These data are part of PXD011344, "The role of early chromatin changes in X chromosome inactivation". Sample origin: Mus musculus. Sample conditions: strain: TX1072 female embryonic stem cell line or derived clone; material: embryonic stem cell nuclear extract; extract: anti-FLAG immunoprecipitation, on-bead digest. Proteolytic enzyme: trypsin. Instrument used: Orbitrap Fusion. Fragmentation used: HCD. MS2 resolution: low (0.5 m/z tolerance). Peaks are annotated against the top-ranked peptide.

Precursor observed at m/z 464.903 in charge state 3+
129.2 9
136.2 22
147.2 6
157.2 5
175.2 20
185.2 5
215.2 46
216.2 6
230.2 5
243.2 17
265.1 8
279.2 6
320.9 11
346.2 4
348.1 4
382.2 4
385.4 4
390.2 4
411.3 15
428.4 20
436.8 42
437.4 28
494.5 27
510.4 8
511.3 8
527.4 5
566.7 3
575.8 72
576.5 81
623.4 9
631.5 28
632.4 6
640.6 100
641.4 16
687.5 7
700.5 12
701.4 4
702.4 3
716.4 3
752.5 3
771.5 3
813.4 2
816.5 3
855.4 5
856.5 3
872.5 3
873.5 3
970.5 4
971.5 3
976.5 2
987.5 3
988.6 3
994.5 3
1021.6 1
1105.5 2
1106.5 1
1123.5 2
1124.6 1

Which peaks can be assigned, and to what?
175.2: y1
428.4: y3
527.4: y4
320.9: y5^2+
385.4: y6^2+
872.5: y7
436.8: y7^2+
987.5: y8
494.5: y8^2+
575.8: y9^2+
243.2: b2
411.3: y3-17
510.4: y4-17
623.4: y5-17
631.5: y10-18^2+
215.2: a2
640.6: y5 or y10^2+
136.2: immonium Y

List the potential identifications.
IEYDCELVPRR
Match probability: 0.99
Close rivals: none close